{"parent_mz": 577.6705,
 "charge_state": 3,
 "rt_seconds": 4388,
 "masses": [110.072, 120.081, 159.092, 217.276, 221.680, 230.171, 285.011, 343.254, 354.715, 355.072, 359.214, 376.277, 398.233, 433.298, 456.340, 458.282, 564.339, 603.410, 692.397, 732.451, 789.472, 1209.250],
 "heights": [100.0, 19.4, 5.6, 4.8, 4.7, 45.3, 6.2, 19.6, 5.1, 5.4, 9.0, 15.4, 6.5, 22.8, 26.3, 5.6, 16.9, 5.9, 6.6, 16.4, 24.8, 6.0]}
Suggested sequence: [TMT6plex]-LLFEGLHQMGK[TMT6plex]
Est. probability: 99%
Runners-up: nothing close
Chemical formula: C74[13C]8H133N17[15N]2O19S
Theoretical neutral mass: 1729.9955 Da
Error: -3.4 ppm
Bonds covered: 9 of 10
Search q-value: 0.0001
Neutral mass: 1729.990 Da
Order not fixed by the main ion series: L6-H7
Assigned peaks: 110.072 (imm H); 230.171 (tag ion); 456.340 (b2); 789.472 (b5); 433.298 (y2); 343.254 (b1); 120.081 (imm F); 564.339 (y3); 732.451 (b4); 376.277 (y1); 692.397 (y4); 603.410 (b3)

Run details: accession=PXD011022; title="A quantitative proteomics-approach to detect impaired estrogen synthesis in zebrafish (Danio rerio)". The sample material stems from Danio rerio. Sample details: material: liver; time: 21 days exposure. The protein sample was treated with trypsin for digestion. Instrument: Q Exactive.